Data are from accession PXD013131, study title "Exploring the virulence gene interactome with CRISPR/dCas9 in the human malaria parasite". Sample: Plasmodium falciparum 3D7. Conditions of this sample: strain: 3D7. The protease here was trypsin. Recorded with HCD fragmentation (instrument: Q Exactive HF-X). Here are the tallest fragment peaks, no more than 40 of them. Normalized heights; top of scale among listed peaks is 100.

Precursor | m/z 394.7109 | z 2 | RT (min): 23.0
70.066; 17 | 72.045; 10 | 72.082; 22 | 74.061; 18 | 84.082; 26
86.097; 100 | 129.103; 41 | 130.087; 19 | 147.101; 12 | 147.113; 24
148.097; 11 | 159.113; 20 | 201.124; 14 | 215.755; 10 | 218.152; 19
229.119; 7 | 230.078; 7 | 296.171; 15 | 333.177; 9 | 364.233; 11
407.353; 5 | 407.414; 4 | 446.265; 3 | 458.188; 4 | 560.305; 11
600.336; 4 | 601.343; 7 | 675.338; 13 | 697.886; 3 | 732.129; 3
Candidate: LDNIDAK
Probability correct: 0.99
Alternative assignments: none close
Elemental formula: C33H57N9O13 | Calculated mass: 787.4076 Da | Matched intensity: 64% | Bond coverage: 6 of 6 | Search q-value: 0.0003 | Source protein: Inner membrane complex protein 1c, putative (PF3D7_1003600, Q8IK01) | Taxon: Plasmodium falciparum | Order not shown by the fragments: none
Ion assignments:
84.082 imm. K-NH3
86.097 imm. L/I
129.103 y1-H2O+
130.087 y1-NH3+
147.113 y1+
201.124 a2+
218.152 y2+
229.119 b2+
230.078 internal DN
333.177 y3+
446.265 y4+
458.188 internal DNID
560.305 y5+
675.338 y6+